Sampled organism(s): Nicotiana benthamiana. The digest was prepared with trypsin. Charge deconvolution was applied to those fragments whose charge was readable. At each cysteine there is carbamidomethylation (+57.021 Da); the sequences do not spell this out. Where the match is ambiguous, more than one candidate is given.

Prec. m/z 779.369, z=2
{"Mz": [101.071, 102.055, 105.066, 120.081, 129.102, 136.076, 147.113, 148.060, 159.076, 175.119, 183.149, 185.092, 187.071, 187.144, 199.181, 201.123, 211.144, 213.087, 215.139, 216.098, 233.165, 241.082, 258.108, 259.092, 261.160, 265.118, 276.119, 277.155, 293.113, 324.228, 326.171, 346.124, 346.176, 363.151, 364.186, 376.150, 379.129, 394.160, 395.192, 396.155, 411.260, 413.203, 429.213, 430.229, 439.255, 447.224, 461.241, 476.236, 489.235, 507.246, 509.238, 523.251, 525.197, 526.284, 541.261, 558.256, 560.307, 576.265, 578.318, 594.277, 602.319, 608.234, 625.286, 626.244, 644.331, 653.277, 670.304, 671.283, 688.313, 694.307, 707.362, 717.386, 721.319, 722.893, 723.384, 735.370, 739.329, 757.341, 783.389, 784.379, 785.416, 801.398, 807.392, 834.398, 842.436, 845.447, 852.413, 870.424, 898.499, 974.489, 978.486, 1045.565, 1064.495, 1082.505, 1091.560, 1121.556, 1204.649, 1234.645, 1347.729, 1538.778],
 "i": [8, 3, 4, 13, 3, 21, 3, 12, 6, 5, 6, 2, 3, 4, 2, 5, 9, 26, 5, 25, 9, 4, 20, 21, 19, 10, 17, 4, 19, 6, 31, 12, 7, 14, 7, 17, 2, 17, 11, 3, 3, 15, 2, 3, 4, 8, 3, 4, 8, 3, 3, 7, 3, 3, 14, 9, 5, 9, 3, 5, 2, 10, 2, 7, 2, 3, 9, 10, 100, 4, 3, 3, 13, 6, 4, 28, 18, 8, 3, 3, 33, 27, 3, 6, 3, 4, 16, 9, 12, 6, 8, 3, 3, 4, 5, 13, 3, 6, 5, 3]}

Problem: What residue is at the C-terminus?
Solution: Glutamate (E)

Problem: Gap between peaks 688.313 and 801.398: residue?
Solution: Peak-to-peak difference 113.085; matches leucine or isoleucine (L/I), residue mass 113.084.

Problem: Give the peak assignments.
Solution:
Q immonium 101.071
E immonium 102.055
Y immonium 136.076
y1 148.060
int. LP-CO 183.149
int. PD-CO 185.092
int. TL-CO 187.144
int. LS 201.123
int. LP 211.144
int. PD 213.087
int. TL 215.139
int. SQ 216.098
y2-H2O 258.108
y2-NH3 259.092
a2 265.118
y2 276.119
int. YL 277.155
b2 293.113
int. LPD 326.171
y3-NH3 346.124
int. LSY-H2O 346.176
y3 363.151
int. LSY 364.186
b3-H2O 376.150
b3 394.160
int. PDLS 413.203
int. LPDL 439.255
int. SYLP 461.241
y4 476.236
b4-H2O 489.235
b4 507.246
int. PDLSQ 541.261
b5-H2O 576.265
b5 594.277
y6-H2O 670.304
y6-NH3 671.283
y6 688.313
b6-H2O 739.329
b6 757.341
y7-H2O 783.389
y7-NH3 784.379
y7 801.398
b7-H2O 852.413
b7 870.424
b9-H2O 1064.495
b9 1082.505

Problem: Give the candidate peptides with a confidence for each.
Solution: YETLSYLPDLSQE 0.99

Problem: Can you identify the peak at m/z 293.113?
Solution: Assignment for m/z 293.113: b2, i.e. the first 2 residues (YE), charge 1+.

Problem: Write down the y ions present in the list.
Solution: y1, y2, y3, y4, y6 and y7.